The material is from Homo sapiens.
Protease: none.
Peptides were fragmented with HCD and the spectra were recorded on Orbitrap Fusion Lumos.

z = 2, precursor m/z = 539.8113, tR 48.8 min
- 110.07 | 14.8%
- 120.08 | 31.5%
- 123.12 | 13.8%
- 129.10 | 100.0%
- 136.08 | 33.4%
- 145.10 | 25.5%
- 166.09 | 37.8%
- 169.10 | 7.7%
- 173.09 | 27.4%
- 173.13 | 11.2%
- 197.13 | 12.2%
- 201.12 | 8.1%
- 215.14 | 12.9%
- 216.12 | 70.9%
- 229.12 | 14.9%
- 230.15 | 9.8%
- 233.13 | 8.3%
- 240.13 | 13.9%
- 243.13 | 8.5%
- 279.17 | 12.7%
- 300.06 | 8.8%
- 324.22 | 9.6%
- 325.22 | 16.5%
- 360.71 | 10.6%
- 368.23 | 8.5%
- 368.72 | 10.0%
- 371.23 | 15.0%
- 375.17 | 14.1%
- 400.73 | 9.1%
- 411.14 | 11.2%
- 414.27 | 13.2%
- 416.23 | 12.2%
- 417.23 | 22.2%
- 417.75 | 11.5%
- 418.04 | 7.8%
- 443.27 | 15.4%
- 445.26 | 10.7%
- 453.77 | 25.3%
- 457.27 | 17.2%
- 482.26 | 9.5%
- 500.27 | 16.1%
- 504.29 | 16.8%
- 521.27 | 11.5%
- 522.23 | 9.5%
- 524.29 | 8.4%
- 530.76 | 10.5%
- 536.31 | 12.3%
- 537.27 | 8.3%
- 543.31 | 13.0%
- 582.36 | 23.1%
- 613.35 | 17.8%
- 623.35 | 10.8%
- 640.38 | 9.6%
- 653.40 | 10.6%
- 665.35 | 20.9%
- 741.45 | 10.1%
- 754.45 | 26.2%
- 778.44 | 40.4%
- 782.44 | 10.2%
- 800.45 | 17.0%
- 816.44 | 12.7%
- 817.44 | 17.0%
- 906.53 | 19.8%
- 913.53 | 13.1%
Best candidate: ATKIEKELF
Match probability: 0.99
Monoisotopic mass: 1077.6070 Da
Precursor error: +1.0 ppm
Matched intensity: 38%
From protein: PHD finger protein 3 (PHF3, Q92576)
Protein positions: 959-967
Organism: Homo sapiens
Residues the ladder does not order: K6-E7
What each peak is: 120.08: immonium F, 145.10: a2+, 166.09: y1+, 173.09: b2+, 279.17: y2+, 371.23: internal-KIE, 400.73: b7++, 414.27: b4+, 445.26: y7-NH3++, 453.77: y7++, 457.27: b8++, 500.27: internal-IEKE, 504.29: y8++, 536.31: y4+, 543.31: b5+, 653.40: b6-H2O+, 665.35: y5+, 778.44: y6+, 782.44: b7-H2O+, 800.45: b7+, 906.53: y7+, 913.53: b8+